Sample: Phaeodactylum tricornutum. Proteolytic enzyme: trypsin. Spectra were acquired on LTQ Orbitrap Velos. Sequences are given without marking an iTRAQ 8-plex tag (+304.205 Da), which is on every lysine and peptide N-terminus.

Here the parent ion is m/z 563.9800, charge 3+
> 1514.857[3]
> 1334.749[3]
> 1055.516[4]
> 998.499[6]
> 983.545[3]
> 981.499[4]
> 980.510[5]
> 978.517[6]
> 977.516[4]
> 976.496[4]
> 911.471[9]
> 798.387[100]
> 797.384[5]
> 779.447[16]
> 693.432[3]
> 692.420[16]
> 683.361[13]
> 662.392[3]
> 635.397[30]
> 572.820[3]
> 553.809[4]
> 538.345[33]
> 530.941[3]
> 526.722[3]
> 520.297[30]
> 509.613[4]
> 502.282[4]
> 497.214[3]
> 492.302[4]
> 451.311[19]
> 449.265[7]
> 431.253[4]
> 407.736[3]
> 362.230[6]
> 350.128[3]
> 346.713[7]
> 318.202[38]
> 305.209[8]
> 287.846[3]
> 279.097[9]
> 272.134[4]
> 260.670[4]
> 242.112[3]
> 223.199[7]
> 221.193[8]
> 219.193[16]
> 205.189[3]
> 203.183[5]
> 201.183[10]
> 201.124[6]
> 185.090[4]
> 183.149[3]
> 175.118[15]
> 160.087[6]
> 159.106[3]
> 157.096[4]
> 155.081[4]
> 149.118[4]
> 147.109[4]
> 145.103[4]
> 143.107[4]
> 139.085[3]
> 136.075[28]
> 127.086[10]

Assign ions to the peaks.
127.09 -> int. GP-CO | 136.08 -> immonium Y | 155.08 -> int. GP | 157.10 -> int. PS-CO | 185.09 -> int. PS | 242.11 -> int. SGP | 260.67 -> y2-H2O++ | 279.10 -> int. YD | 305.21 -> whole tag | 318.20 -> y3++ | 346.71 -> y4++ | 362.23 -> b1 | 431.25 -> b2-H2O | 449.27 -> b2 | 451.31 -> y1 | 492.30 -> a3 | 502.28 -> b3-H2O | 520.30 -> b3 | 538.35 -> y2 | 635.40 -> y3 | 683.36 -> b4 | 692.42 -> y4 | 779.45 -> y5 | 798.39 -> b5 | 911.47 -> b6 | 998.50 -> b7 | 1055.52 -> b8

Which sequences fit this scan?
GSAYDLSGPSK - high, 99%

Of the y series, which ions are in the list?
y1, y2, y3, y4 and y5.

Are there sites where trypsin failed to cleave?
Zero missed sites.

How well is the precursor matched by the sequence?
Theory gives m/z 563.9804; the error is then -0.8 ppm.

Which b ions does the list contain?
b1, b2, b3, b4, b5, b6, b7 and b8.